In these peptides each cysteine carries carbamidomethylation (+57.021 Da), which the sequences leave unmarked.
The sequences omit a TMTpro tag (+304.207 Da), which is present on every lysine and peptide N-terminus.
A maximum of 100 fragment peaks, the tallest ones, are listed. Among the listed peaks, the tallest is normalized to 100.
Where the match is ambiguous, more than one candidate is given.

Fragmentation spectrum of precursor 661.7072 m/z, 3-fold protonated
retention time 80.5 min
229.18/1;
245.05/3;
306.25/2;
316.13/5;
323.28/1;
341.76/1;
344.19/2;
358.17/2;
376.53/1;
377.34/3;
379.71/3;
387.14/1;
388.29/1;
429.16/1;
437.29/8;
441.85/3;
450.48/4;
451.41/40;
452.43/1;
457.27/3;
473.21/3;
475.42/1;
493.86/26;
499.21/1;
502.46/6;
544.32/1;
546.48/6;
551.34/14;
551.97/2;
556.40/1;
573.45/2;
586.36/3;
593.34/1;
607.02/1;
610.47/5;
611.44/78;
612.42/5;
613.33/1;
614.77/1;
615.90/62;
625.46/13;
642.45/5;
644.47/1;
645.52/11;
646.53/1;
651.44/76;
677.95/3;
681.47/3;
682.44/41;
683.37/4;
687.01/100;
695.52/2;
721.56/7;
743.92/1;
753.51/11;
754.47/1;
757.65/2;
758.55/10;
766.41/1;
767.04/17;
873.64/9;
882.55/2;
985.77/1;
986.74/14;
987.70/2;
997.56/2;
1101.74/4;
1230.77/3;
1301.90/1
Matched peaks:
- 451.41: y1
- 611.44: y2
- 306.25: y2^2
- 682.44: y3
- 753.51: y4
- 377.34: y4^2
- 882.55: y5
- 441.85: y5^2
- 997.56: y6
- 546.48: b3
- 645.52: b4
- 758.55: b5
- 873.64: b6
- 437.29: b6^2
- 986.74: b7
- 493.86: b7^2
- 1101.74: b8
- 551.34: b8^2
- 1230.77: b9
- 615.90: b9^2
- 651.44: b10^2
- 687.01: b11^2
- 767.04: b12^2
- 642.45: b10-H2O^2
- 677.95: b11-H2O^2
- 452.43: y1+i
- 612.42: y2+i
- 646.53: b4+i
- 683.37: y3+i
- 754.47: y4+i
- 987.70: b7+i
Rank 1: AVAVLDLDEAACK
Confidence: 85%
Other possibilities: AVAVIDLDEAACK (15%)
Modifications: only the fixed ones; Mass error: -0.3 ppm; Matched intensity: 86%; Cleavages seen: 10 of 12; Observed mass: 1982.100 Da

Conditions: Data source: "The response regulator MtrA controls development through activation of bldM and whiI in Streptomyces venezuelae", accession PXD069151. The origin of the sample is Streptomyces venezuelae. Experimental condition: strain: NRRL B-65442; material: mycelium from agar colonies; time: 5 days; mixed channels: wild type and mtrA deletion, each on MYM agar and R2YE agar; genome: NZ_CP018074.1. Protease for the digest: trypsin. The fragmentation method was CID, and the measurements were made on Orbitrap Eclipse. Low-resolution MS/MS; allow 0.5 m/z on fragment masses.